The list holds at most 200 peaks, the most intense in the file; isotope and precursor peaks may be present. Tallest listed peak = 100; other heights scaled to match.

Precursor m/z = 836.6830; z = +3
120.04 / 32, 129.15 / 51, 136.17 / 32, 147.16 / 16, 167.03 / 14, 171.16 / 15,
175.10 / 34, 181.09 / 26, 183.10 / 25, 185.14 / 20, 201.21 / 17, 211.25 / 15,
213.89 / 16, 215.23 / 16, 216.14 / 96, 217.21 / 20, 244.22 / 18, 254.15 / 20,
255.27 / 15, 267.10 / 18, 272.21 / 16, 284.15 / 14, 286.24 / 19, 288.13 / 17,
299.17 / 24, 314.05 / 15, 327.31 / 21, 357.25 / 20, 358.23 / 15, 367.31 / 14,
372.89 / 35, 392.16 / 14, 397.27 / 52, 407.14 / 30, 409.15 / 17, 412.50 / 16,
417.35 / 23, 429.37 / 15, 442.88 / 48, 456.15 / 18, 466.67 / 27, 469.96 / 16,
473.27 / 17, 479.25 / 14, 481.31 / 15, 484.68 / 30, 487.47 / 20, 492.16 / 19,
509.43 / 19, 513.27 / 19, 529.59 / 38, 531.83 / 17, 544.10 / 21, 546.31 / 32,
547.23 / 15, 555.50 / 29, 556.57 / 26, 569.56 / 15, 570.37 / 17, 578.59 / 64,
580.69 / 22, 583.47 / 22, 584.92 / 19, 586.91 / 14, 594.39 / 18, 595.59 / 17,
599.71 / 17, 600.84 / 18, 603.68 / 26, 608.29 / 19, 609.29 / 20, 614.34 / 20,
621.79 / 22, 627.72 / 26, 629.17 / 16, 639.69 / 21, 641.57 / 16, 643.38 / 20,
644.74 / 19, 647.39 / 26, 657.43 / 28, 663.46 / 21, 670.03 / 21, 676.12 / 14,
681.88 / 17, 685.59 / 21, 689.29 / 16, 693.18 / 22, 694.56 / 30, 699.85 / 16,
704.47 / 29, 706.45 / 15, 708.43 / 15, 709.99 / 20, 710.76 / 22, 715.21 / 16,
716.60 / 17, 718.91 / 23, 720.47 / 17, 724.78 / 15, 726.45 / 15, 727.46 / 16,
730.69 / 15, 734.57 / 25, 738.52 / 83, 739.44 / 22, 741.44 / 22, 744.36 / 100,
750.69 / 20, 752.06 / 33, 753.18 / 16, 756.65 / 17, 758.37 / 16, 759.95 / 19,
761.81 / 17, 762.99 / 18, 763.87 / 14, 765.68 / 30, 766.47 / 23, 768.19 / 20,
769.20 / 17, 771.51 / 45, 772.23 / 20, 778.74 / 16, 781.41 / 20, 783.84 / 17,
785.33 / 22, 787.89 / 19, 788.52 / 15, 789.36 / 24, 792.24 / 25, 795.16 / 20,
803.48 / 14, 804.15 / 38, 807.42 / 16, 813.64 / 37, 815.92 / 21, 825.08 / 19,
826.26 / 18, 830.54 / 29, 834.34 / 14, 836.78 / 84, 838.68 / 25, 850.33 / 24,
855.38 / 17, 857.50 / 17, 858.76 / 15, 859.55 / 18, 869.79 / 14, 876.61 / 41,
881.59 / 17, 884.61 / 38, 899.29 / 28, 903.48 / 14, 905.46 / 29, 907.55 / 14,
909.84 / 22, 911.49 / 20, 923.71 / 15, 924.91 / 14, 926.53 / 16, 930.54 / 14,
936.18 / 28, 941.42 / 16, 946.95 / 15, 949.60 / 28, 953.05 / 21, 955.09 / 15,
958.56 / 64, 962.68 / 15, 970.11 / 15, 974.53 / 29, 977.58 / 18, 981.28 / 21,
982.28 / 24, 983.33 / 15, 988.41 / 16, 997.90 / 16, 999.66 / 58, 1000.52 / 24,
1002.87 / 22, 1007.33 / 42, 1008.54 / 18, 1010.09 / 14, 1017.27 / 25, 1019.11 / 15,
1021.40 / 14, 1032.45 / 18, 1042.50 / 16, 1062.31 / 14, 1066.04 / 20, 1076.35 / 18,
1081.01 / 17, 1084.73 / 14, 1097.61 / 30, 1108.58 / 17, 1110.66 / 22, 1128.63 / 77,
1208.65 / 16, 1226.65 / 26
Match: SKT(ph)PPSNLS(ph)PIEDAS(ph)PTEELR (prob. 90%)
Mods: phosphorylation on T3, phosphorylation on S9 and phosphorylation on S15
Elemental formula: C96H161N26O46P3
Theoretical neutral mass: 2507.0271 Da
Mass error: +0.0 ppm
Share of listed intensity explained: 13%
Organism: Homo sapiens
Measured neutral mass: 2507.027 Da
Order not shown by the fragments: S1-K2, T3-N7, P10-E12, D13-A14
Ions assigned: 175.10 (y1+) | 216.14 (b2+) | 288.13 (y2+) | 299.17 (b3-H3PO4+) | 372.89 (y6++) | 442.88 (y8-H3PO4++) | 546.31 (y4+) | 547.23 (y4+ isotope) | 647.39 (y5+) | 706.45 (b12++) | 718.91 (y12++) | 744.36 (y6+) | 792.24 (b7+) | 804.15 (prec-H3PO4+++) | 807.42 (b8-H3PO4+) | 905.46 (b8+) | 911.49 (y7+) | 1097.61 (y9+)

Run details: The sample was taken from Homo sapiens. Experimental condition: material: formalin-fixed paraffin-embedded brain tissue; clinical group: glioblastoma multiforme. Note that the instrument was Orbitrap Fusion Lumos. Fragments were measured at unit resolution, so match them within 0.5 m/z.